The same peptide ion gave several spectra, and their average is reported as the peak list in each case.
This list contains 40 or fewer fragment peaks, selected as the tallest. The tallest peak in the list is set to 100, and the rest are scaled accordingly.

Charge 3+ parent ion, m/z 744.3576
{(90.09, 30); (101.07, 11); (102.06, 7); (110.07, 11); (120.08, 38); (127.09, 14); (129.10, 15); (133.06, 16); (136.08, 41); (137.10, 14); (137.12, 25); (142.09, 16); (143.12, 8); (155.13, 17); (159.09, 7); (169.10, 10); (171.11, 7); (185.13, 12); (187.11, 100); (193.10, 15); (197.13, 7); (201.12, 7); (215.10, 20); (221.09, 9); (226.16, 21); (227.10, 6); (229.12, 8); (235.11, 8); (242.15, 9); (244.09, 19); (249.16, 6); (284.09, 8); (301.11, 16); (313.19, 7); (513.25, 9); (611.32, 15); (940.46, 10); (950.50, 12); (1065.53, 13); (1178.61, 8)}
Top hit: DVDQGYLDFLDTLR[Label:13C(6)15N(4)]NDDAK[Label:13C(6)15N(2)] 0.90
PTMs: a heavy SILAC label on R14 and a heavy SILAC label on K19 | Chemical formula: C83[13C]12H145N19[15N]6O36 | Monoisotopic mass: 2230.0509 Da | Intensity explained: 60% | Residues whose order the peaks leave open: D1-V2, D3-F9, T12-D17
Ions assigned: 187.11 -> a2, 136.08 -> immonium Y, 120.08 -> immonium F, 137.12 -> y1-H2O, 226.16 -> y2, 215.10 -> b2, 244.09 -> int DQ, 155.13 -> y1, 301.11 -> int DQG, 193.10 -> int GY-CO, 1065.53 -> y9, 950.50 -> y8, 101.07 -> immonium Q, 221.09 -> int GY, 1178.61 -> y10, 229.12 -> int LD, 201.12 -> int LD-CO

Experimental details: Biological source: Escherichia coli. These are HCD spectra.